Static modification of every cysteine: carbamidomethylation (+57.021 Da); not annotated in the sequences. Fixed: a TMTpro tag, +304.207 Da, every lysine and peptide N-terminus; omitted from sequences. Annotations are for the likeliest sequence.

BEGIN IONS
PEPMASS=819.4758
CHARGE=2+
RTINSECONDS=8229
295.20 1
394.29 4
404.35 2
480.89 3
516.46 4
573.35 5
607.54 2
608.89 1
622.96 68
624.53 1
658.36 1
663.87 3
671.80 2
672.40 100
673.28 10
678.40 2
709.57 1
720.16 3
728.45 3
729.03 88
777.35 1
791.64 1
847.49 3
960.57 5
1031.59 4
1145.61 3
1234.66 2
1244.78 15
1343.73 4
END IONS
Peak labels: {"y2+": 295.20, "y3+": 394.29, "b5+": 847.49, "b6+": 960.57, "b8+": 1145.61, "b9+": 1244.78, "b10+": 1343.73, "b3-NH3+": 573.35}
Ranking:
#1 VSVEQIANVVLY	90%
Error: +0.6 ppm
Intensity explained: 11%
Cleavages seen: 5 of 11
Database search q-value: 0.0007
Protein: S-arrestin (Sag, P20443)
Location: 240-251
Observed mass: 1636.937 Da
Termini: one end was not made by the enzyme
Order not fixed by the main ion series: V1-Q5, A7-N8, L11-Y12

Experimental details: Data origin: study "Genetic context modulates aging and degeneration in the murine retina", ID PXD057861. Taxonomy: Mus musculus. Conditions of this sample: material: retina; mixed conditions: nine mouse strains at 4, 12 and 18 months, both sexes, plus pooled carrier channel. Digestion was done with trypsin. Recorded with CID fragmentation (instrument: Orbitrap Eclipse). Fragment masses are of low resolution, good to about 0.5 m/z.